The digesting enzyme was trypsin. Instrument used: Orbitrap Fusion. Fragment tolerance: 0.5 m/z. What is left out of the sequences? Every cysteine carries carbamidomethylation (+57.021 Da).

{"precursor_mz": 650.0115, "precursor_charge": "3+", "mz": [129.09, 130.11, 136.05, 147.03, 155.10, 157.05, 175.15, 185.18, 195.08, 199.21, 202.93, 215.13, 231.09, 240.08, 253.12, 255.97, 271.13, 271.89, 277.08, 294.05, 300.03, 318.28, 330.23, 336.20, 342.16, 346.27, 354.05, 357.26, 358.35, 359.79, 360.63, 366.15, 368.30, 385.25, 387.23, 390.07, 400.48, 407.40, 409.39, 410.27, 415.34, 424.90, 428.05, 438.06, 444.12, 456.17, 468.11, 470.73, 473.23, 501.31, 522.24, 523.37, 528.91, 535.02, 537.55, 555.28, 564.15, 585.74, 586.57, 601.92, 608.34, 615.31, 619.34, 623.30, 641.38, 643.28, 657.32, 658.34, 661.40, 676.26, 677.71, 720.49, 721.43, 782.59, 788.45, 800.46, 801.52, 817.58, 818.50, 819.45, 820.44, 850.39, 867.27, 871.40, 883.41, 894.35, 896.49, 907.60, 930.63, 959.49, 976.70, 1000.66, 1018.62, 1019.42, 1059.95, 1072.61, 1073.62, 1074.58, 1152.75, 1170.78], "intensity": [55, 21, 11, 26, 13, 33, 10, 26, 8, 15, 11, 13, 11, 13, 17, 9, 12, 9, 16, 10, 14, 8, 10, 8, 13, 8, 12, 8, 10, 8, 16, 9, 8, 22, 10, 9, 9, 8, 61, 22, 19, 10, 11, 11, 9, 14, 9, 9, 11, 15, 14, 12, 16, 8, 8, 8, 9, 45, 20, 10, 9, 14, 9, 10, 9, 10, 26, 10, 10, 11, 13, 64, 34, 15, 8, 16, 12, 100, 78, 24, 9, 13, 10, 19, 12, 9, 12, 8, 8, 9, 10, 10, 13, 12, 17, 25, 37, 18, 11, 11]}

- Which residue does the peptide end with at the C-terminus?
  R (arginine).

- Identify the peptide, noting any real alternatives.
  KAASDIAMTELPPTHPIR [confident]

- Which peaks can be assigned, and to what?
  - 157.05: y1-H2O
- 175.15: y1
- 358.35: b4
- 385.25: y3
- 409.39: y7(2+)
- 473.23: b5
- 623.30: y5
- 657.32: b7
- 658.34: b7 M+1
- 720.49: y6
- 721.43: y6 M+1
- 782.59: b15(2+)
- 788.45: b8
- 817.58: y7
- 930.63: y8
- 1018.62: b10

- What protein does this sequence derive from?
  14-3-3 protein epsilon (Ywhae, P62260), residues 153 to 170.

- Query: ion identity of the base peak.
  You are looking at y7 at m/z 817.58, which corresponds to the last 7 residues (PPTHPIR), charge 1+.